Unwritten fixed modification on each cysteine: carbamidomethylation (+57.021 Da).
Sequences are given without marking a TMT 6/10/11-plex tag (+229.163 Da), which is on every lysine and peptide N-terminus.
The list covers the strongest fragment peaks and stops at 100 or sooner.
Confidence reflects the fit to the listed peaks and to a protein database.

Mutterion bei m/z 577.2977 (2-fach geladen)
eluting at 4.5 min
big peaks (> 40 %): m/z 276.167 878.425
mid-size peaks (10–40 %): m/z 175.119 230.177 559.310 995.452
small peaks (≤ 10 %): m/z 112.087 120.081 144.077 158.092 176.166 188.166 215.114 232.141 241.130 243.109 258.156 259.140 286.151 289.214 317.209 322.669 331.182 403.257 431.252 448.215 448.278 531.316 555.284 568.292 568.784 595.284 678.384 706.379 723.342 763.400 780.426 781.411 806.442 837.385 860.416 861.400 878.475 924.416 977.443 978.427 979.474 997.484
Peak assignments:
ion	m/z
y_2+	276.17
b_6+	878.43
b_3+	559.31
y_1+	175.12
y_2-NH3+	259.14
b_2+	431.25
b_4+	706.38
b_5+	763.40
a_3+	531.32
b_6-NH3+	861.40
y_1-NH3+	158.09
a_4+	678.38
precursor-H2O++	568.29
y_7+	837.39
precursor-NH3++	568.78
Imm-F	120.08
y_2-H2O+	258.16
y_5+	595.28
b_6-H2O+	860.42
a_2+	403.26
b_7+	979.47
int NQ-CO	215.11
int NQ	243.11
y_6+	723.34
y_4+	448.22
Imm-R-NH3	112.09
Best match: SNQFGDTR - 99%
Modified residues: only the fixed ones
Calculated monoisotopic mass: 1152.5726 Da
Error: +7.1 ppm
Explained intensity: 72%
Protein match: Protein ElaB (elaB, P0AEH7)
Organism: Escherichia coli
Precursor neutral mass: 1152.581 Da
Order not shown by the fragments: none

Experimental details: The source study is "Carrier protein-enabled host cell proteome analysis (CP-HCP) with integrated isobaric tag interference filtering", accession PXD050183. The sample comes from Escherichia coli. The sample: strain: DH5-alpha; material: cell lysate digest; medium: LB broth. Proteins were digested with trypsin. Fragmentation by HCD; spectra measured on Orbitrap Fusion.